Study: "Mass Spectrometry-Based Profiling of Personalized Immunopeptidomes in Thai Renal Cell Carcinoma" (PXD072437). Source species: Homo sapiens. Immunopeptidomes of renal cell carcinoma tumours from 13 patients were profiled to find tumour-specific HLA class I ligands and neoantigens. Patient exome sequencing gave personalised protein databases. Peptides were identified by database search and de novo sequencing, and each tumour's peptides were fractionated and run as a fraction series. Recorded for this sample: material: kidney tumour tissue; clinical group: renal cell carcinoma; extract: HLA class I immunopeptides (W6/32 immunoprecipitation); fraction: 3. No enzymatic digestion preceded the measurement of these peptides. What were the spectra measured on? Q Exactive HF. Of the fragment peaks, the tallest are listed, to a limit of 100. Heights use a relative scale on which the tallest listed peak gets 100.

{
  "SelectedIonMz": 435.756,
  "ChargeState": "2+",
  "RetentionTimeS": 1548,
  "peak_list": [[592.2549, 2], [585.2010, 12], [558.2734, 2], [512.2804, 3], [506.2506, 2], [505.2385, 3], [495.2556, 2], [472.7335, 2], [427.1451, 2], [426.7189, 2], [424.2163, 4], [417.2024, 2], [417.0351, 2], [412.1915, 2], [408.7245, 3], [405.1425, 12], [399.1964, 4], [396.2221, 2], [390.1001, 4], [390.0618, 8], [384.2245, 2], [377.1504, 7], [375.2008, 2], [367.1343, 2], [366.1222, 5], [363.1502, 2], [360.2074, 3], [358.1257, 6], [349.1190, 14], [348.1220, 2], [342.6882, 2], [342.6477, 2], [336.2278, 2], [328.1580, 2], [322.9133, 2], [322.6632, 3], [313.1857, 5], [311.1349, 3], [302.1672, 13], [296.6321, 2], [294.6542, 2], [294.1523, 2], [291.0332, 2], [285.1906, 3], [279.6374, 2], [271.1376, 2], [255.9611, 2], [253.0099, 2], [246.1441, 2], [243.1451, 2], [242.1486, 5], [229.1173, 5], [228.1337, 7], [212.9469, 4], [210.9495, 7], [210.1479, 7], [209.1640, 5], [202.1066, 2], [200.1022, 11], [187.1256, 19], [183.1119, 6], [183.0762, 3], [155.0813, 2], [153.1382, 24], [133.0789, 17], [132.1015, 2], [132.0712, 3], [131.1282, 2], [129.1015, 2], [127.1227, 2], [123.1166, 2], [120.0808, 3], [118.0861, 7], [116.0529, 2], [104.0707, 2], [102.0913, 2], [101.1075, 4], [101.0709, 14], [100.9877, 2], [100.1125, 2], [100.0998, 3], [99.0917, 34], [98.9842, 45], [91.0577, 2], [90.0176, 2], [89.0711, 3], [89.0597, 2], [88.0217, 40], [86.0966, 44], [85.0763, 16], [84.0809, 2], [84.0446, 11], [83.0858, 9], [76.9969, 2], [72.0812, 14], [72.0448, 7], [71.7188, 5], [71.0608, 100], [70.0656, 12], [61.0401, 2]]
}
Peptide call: AQAGALLQV
Probability correct: 0.90
Modified residues: none | Molecular formula: C38H67N11O12 | Bonds covered: 7 of 8 | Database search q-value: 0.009 | Protein: Obscurin-like protein 1 (OBSL1, O75147) | Residues: 218-226 | Organism: Homo sapiens | Precursor neutral mass: 869.497 Da
Peak annotations:
| m/z | ion |
|---|---|
| 118.0861 | y1 |
| 246.1441 | y2 |
| 200.1022 | b2 |
| 271.1376 | b3 |
| 328.1580 | b4 |
| 399.1964 | b5 |
| 512.2804 | b6 |
| 228.1337 | y2-H2O |
| 229.1173 | y2-NH3 |
| 183.0762 | b2-NH3 |
| 311.1349 | b4-NH3 |
| 495.2556 | b6-NH3 |
| 243.1451 | a3 |
| 72.0812 | imm(V) |
| 84.0446 | imm(Q-NH3) |
| 86.0966 | imm(L/I) |
| 101.0709 | imm(Q) |